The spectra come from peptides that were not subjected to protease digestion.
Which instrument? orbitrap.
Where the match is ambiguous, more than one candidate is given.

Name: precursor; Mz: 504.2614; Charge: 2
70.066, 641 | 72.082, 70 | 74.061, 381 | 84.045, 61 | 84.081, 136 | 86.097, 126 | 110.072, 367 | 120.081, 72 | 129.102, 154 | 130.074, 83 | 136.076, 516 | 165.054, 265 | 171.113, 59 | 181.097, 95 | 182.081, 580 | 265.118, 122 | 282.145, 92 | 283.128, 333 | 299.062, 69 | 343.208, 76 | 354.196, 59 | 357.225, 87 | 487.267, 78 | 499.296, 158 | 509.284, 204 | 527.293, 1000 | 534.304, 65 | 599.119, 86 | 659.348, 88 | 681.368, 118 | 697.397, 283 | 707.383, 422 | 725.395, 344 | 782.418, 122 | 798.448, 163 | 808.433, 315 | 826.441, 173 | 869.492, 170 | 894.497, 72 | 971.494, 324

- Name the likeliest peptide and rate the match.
  RVSPSPTTY - confident, 98%

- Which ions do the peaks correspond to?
    527.293 b5
  70.066 Imm-P
  182.081 y1
  136.076 Imm-Y
  707.383 b7-18
  74.061 Imm-T
  725.395 b7
  283.128 y2
  808.433 b8-18
  697.397 a7
  509.284 b5-18
  826.441 b8
  798.448 a8
  499.296 a5
  265.118 y2-18
  282.145 internal PSP
  343.208 b3
  72.082 Imm-V
  354.196 b7-18(2+)

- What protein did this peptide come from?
  Breakpoint cluster region protein (BCR, P11274), residues 352 to 360.